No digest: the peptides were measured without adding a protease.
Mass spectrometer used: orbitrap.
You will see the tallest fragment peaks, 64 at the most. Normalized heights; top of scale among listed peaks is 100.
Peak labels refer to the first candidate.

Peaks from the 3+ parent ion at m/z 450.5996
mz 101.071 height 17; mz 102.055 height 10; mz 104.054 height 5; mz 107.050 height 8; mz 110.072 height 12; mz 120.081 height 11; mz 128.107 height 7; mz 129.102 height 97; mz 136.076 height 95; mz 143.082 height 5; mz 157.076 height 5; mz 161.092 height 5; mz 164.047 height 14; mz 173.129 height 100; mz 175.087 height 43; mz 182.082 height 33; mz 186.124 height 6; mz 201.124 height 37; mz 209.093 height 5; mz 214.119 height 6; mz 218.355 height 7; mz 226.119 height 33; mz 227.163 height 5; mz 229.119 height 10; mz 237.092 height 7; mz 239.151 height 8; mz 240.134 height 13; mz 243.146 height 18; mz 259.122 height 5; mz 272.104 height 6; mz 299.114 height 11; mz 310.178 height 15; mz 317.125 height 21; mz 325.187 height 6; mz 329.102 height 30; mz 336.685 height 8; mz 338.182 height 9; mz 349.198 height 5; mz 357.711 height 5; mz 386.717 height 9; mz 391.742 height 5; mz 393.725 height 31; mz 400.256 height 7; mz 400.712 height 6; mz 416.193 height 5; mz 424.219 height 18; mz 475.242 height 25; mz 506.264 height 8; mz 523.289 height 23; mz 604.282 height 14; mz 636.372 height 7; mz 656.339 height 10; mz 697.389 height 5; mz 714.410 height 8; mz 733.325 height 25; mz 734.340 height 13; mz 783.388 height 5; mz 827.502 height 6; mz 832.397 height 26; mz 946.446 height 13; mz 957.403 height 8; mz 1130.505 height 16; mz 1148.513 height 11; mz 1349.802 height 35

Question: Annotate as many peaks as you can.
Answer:
mz,ion
182.082,y(1)
310.178,y(2)
424.219,y(3)
523.289,y(4)
636.372,y(5)
714.410,b(6)
357.711,b(6)(2+)
827.502,b(7)
506.264,y(4)-NH3
239.151,b(2)-H2O
240.134,b(2)-NH3
697.389,b(6)-NH3
349.198,b(6)-NH3(2+)
101.071,immonium Q
136.076,immonium Y

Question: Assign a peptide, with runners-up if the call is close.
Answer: {"KQKITDIVNKY": "99%"}

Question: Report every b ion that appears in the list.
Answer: b6 and b7.